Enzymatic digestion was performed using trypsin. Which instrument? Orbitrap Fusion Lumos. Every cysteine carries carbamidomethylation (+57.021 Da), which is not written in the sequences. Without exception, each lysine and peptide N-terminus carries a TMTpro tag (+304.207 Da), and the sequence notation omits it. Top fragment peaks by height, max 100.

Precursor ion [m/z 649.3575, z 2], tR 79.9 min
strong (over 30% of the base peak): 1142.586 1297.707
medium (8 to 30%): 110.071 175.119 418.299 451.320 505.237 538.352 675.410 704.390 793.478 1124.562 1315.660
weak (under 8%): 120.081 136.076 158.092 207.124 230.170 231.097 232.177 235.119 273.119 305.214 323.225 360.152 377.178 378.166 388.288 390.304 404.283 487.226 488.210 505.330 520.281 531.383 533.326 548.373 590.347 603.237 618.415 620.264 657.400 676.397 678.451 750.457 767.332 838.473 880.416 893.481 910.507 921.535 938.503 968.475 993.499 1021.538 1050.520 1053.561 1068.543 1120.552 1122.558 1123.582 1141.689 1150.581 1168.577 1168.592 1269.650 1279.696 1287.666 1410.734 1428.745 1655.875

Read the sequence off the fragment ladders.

The precursor m/z of 649.3575 at charge 2+ translates to a neutral mass of 1296.700 Da.

Beginning at water plus a proton (19.018), read the y ions from the C-terminus:
y1 175.119: +156.101 = R
y3 377.178: +202.059 = possibly A + M, or D + S (order not shown)
y4 505.237: +128.059 = Q
y5 620.264: +115.027 = D
y6 767.332: +147.068 = F
y7 880.416: +113.084 = L/I
Whole peptide (MH+) minus the last y ion: 417.29 = L/I with the terminal +304.21

For the b series, read from the N-terminus and start from a proton (1.007):
b1 418.299: +417.292 = L/I with the terminal +304.21
b2 531.383: +113.084 = L/I
b3 678.451: +147.068 = F
b4 793.478: +115.027 = D
b5 921.535: +128.057 = Q
Difference between MH+ less water and the last b ion: 358.16 = an unresolved gap

Combined: LLFDQ<gap 202.059>R. These steps give only the mass of each gap. Each L may be isoleucine.

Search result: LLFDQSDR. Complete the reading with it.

202.059 Da is SD, whose residues add up to 202.059.
Total: 1296.700 Da calculated, 1296.700 Da from the precursor.

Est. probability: 99%
Assignments: 1297.71 = prec, 505.24 = y4, 175.12 = y1, 418.30 = b1, 793.48 = b4, 305.21 = intact tag, 531.38 = b2, 880.42 = y7, 390.30 = a1, 487.23 = y4-H2O, 678.45 = b3, 120.08 = F immonium, 767.33 = y6, 488.21 = y4-NH3, 620.26 = y5, 158.09 = y1-NH3, 273.12 = y2-NH3, 360.15 = y3-NH3, 377.18 = y3, 921.54 = b5, 603.24 = y5-NH3